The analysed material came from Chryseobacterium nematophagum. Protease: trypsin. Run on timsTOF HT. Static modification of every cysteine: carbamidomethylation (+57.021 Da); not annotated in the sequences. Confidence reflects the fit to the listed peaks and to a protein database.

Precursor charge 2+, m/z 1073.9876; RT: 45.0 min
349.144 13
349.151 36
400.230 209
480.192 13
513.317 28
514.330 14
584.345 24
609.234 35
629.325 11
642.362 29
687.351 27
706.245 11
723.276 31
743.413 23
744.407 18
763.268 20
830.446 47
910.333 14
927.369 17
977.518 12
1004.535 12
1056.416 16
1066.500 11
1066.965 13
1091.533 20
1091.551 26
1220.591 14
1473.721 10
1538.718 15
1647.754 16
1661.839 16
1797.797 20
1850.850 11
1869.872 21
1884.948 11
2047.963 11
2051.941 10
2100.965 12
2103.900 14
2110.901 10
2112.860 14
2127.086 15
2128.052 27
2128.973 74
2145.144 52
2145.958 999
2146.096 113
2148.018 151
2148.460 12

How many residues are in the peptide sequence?
Residues: 18.

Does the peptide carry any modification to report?
Modifications to report: none.

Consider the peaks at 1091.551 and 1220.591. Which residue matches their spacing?
The difference is 129.040, which corresponds to glutamate (E), residue mass 129.043.

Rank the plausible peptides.
NYAMENGFENFSTEIPQR, confident, 99%

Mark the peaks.
400.230,y3
830.446,y7
349.151,b3
609.234,b5
723.276,b6
642.362,y5
513.317,y4
1091.551,y9
743.413,y6
1869.872,y16
763.268,b7-NH3
927.369,b8
1056.416,b9
1538.718,y13
1220.591,y10
910.333,b8-NH3
480.192,b4
977.518,y8
706.245,b6-NH3